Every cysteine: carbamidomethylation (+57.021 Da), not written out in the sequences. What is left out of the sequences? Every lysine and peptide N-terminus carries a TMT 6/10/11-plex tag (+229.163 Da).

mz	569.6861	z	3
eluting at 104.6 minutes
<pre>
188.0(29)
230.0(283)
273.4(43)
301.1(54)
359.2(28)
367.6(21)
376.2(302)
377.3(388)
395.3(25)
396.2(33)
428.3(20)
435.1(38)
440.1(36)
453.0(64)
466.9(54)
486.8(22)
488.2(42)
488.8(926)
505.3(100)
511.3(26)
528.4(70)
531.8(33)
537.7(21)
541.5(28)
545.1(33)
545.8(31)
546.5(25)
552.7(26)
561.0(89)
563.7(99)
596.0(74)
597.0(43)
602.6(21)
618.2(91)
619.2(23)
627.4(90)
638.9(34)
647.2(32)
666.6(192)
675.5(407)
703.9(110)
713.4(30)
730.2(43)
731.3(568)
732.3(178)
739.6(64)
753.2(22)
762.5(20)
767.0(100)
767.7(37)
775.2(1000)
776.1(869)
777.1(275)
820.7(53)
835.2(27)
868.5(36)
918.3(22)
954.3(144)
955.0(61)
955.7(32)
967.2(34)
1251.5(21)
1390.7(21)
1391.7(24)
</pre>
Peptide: none found

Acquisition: Taxon: Homo sapiens. Digestion of the proteins employed trypsin. Precursor fragmentation: CID. Fragment m/z values are accurate only to about 0.5.